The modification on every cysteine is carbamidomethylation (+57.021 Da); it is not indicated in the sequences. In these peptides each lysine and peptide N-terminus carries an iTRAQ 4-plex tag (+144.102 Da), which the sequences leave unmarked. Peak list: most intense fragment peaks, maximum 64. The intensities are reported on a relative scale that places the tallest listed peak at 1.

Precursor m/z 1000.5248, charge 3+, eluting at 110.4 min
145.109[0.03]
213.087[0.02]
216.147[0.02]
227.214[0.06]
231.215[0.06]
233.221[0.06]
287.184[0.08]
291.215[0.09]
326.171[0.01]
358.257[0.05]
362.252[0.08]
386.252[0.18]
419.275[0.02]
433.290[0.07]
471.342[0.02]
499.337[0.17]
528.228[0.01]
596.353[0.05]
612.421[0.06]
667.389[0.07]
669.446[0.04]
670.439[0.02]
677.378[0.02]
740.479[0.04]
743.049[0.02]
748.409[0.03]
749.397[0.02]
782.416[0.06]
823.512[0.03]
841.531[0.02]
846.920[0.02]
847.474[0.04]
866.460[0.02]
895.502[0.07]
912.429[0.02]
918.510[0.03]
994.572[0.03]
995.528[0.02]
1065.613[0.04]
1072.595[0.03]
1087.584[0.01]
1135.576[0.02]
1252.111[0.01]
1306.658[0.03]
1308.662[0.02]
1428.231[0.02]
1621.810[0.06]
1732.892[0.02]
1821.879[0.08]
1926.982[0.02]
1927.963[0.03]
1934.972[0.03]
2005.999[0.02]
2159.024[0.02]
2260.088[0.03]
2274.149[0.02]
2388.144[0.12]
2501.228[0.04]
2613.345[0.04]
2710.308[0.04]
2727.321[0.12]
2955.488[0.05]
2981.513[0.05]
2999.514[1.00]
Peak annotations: nothing assigned
Top hit: no peptide assigned
Observed mass: 2998.553 Da

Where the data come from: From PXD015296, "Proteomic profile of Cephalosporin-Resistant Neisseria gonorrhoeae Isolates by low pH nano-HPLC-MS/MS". The sample was sourced from Neisseria gonorrhoeae. Conditions of this sample: material: cells; medium: GC agar; time: 20 h growth; extract: whole-cell lysate, tryptic peptides; itraq channels: reference strain ATCC 49226 (114) and three cephalosporin-resistant clinical isolates (115, 116, 117). Proteolysis was carried out with trypsin. The instrument used was Q Exactive.